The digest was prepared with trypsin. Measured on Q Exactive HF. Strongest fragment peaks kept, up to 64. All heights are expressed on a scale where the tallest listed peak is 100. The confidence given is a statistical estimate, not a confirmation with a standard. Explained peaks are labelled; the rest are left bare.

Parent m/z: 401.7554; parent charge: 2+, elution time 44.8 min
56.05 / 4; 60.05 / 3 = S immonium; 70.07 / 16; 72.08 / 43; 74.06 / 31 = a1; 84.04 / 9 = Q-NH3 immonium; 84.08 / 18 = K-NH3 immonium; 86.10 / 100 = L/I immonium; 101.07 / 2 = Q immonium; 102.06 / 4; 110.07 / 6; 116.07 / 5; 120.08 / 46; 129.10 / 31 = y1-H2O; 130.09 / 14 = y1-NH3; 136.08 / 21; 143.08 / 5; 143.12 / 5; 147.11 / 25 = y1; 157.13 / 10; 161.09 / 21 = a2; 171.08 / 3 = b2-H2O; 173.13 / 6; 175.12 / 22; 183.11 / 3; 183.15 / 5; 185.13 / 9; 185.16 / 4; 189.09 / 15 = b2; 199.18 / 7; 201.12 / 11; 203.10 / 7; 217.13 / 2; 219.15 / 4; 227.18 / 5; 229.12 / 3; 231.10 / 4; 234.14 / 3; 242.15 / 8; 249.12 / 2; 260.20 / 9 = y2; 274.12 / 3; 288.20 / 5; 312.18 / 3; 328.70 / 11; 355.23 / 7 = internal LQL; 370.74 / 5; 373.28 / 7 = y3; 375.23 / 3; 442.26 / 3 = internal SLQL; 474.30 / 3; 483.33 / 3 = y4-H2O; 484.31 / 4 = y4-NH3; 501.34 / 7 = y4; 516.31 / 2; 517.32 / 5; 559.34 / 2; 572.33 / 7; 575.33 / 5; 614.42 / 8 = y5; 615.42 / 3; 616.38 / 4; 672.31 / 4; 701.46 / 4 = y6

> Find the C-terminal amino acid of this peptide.
The residue is lysine (K).

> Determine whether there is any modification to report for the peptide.
No reportable modification.

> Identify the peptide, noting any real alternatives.
#1 TSLQLLK, confident, 99%